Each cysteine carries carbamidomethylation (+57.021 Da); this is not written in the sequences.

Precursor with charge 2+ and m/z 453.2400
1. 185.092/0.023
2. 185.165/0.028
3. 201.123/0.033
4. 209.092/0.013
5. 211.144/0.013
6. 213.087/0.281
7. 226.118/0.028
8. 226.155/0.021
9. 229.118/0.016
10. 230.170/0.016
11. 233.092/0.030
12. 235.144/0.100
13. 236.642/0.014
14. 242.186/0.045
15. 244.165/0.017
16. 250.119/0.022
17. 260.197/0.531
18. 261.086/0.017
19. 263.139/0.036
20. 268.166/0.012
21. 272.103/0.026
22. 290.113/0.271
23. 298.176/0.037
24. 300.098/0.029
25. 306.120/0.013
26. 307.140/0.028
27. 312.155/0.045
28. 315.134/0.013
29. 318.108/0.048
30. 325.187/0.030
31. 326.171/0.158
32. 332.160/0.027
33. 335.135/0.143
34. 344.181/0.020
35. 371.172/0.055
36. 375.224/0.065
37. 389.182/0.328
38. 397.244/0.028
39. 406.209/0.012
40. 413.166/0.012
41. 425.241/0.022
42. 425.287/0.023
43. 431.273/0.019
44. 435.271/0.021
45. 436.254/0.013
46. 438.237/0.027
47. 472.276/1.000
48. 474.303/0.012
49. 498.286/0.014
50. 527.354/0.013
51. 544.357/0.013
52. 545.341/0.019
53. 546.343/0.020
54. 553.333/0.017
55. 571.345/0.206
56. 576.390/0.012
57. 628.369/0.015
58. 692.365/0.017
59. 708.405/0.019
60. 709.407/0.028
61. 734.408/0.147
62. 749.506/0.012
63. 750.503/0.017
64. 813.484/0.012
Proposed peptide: GNYVPDIK, 99%
Mods: none
Molecular formula: C41H64N10O13
Theoretical neutral mass: 904.4654 Da
Mass error: +0.0 ppm
Explained intensity: 67%
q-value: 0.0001
Organism: Chaetomium thermophilum
Neutral mass: 904.465 Da
Order taken from the database: G1-N2, I7-K8
Interpreted peaks:
y2: 260.197
y3: 375.224
y4: 472.276
y4^2+: 236.642
y5: 571.345
y6: 734.408
b3: 335.135
y2-H2O: 242.186
y5-H2O: 553.333
b3-NH3: 318.108
a3: 307.140
internal PD-CO: 185.092
internal DI-CO: 201.123
internal PD: 213.087
internal DI: 229.118
internal YV-CO: 235.144
internal YV: 263.139
internal VPD: 312.155
internal PDI: 326.171
internal VPDI: 425.241

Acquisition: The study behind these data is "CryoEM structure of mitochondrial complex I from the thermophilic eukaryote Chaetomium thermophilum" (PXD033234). The sample material stems from Thermochaetoides thermophila. The sample: material: purified mitochondrial complex I. enzyme=trypsin. Measured on Orbitrap Fusion Lumos (HCD).